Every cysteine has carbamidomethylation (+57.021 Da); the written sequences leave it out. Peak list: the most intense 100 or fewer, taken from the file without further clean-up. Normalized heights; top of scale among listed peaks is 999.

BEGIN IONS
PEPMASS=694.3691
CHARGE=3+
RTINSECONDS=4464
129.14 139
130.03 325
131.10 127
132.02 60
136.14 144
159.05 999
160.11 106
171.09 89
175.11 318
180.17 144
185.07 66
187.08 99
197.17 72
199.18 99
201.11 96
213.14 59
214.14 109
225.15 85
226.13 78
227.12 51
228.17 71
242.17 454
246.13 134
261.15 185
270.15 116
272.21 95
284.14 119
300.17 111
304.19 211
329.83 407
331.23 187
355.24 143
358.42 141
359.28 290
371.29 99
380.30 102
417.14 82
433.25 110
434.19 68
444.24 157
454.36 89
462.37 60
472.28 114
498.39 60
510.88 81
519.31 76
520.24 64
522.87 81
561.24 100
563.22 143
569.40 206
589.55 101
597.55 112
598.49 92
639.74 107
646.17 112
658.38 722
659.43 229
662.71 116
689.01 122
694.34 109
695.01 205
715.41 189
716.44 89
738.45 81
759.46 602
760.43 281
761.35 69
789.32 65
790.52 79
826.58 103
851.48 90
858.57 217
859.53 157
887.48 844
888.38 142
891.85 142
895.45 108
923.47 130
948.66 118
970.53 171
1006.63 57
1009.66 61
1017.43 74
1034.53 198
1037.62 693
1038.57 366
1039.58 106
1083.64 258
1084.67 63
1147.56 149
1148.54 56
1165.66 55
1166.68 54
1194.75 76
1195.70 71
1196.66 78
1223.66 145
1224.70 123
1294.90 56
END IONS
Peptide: ADLLRPWANWVTPKEER
ID confidence: confident
Close rivals: none in contention
Mods: none
Bond coverage: 12 of 16
Protein match: NUDIX hydrolase (MSMEI_1017, I7FIX8)
Position in protein: 148-164
Measured neutral mass: 2080.085 Da
Order not fixed by the main ion series: A1-D2, L4-R5, P6-A8
Peak assignments: 159.05 Imm-W, 658.38 y5, 1037.62 b9, 759.46 y6, 329.83 y5 2+, 1038.57 b9 13C, 175.11 y1, 760.43 y6 13C, 659.43 y5 13C, 858.57 y7, 304.19 y2, 569.40 b5, 1223.66 b10, 891.85 y14 2+, 923.47 b8, 1224.70 b10 13C, 300.17 b3, 433.25 y3, 380.30 y6 2+, 561.24 y4, 187.08 b2, 272.21 a3, 522.87 y8 2+, 519.31 b9 2+, 462.37 b8 2+

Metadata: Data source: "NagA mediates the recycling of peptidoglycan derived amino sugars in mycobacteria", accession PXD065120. Sample from Mycolicibacterium smegmatis. Recorded for this sample: material: whole cells; medium: Middlebrook 7H9; time: mid-exponential phase (OD600 0.8); genotype: wild type. The proteins were cleaved with trypsin. Acquisition was done on Orbitrap Fusion. Fragment masses are of low resolution, good to about 0.5 m/z.